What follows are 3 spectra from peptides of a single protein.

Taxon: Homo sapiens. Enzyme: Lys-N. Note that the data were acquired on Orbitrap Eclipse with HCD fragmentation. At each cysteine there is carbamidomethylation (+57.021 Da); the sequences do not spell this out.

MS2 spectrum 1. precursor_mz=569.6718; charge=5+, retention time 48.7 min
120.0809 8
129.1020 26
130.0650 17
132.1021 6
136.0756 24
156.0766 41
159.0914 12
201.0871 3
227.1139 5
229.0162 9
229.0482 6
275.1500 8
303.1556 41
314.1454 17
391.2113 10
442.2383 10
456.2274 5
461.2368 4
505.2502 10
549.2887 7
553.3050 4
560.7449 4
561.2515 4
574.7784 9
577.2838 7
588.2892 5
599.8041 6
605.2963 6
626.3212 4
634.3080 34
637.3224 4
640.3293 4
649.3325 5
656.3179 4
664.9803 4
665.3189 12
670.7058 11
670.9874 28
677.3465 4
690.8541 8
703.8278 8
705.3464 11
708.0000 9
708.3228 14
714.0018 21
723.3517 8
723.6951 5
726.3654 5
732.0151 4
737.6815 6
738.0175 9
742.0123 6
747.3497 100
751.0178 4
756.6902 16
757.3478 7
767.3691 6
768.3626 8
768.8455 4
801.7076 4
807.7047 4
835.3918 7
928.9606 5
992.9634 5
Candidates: {"RFSWGAEGQRPGFGYGGRASDYKSAH": "very strong"}
Fragment assignments:
120.0809 imm(F)
136.0756 imm(Y)
156.0766 y1
159.0914 imm(W)
201.0871 internal AE
227.1139 y2
303.1556 y5^2+
314.1454 y3
391.2113 b3
442.2383 y4
549.2887 a4
574.7784 y11^2+
577.2838 b4
588.2892 b10^2+
634.3080 b5
665.3189 b12^2+
670.9874 y19^3+
677.3465 a6
705.3464 b6
714.0018 y20^3+
737.6815 y21^3+
738.0175 y21^3+ M+1
747.3497 b21^3+
756.6902 y22^3+
767.3691 b14^2+
801.7076 b22^3+
835.3918 y16^2+

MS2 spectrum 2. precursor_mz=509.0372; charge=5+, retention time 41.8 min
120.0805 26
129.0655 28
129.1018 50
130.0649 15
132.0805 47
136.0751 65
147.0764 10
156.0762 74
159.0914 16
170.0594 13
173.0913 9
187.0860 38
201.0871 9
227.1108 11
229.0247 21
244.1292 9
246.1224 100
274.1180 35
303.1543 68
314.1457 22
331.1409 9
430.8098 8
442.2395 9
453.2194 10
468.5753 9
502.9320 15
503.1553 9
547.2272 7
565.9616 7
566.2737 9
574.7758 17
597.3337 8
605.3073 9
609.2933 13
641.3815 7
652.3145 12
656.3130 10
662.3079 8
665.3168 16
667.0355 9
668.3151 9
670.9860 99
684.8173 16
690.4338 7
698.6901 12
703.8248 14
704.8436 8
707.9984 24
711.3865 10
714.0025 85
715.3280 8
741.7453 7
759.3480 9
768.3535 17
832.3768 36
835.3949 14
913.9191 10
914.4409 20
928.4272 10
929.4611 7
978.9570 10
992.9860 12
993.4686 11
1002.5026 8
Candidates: {"SWGAEGQRPGFGYGGRASDYKSAH": "very strong"}
Fragment assignments:
120.0805 imm(F)
129.0655 internal GA
136.0751 imm(Y)
156.0762 y1
159.0914 imm(W)
173.0913 internal AE-CO
201.0871 internal AE
227.1108 y2
246.1224 a2
274.1180 b2
303.1543 y5^2+
314.1457 y3
331.1409 b3
442.2395 y4
574.7758 y11^2+
605.3073 y5
609.2933 y17^3+
656.3130 y12^2+
670.9860 y19^3+
684.8173 y13^2+
714.0025 y20^3+
832.3768 b16^2+
835.3949 y16^2+

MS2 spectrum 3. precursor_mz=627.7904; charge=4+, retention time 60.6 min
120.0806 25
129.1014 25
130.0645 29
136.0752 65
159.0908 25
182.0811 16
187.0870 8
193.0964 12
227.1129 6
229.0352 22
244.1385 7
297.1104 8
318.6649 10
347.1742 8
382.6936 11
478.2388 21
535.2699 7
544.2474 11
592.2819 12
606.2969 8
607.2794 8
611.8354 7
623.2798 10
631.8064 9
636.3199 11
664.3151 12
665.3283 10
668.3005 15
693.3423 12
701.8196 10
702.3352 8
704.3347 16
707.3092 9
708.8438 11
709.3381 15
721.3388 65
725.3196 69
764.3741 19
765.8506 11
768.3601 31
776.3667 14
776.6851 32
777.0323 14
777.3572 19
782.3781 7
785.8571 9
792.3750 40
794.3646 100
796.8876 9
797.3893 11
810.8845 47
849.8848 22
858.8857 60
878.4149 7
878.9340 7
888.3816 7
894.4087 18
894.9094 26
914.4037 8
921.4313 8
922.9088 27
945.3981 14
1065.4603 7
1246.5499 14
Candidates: {"SRFSWGAEGQRPGFGYGGRASDY": "very strong"}
Fragment assignments:
120.0806 imm(F)
136.0752 imm(Y)
159.0908 imm(W)
182.0811 y1
227.1129 b2-NH3
244.1385 b2
297.1104 y2
478.2388 b4
623.2798 prec-H2O^4+
631.8064 b11^2+
636.3199 a5
664.3151 b5
668.3005 y6
693.3423 a6
701.8196 y13^2+
707.3092 y7-H2O
708.8438 b13^2+
721.3388 b6
725.3196 y7
765.8506 y14^2+
776.3667 b22^3+
782.3781 b14^2+
785.8571 y15-NH3^2+
792.3750 b7
794.3646 y15^2+
810.8845 b15^2+
849.8848 y16-H2O^2+
858.8857 y16^2+
888.3816 y8
894.4087 y17^2+
894.9094 y17^2+ M+1
914.4037 y18-NH3^2+
921.4313 b8
922.9088 y18^2+
945.3981 y9
1246.5499 y12

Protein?
Myelin basic protein (MBP, P02686).

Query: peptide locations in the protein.
SRFSWGAEGQRPGFGYGGRASDY (246-268), RFSWGAEGQRPGFGYGGRASDYKSAH (247-272), SWGAEGQRPGFGYGGRASDYKSAH (249-272).

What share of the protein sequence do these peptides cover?
9% coverage, from 27 of 304 residues.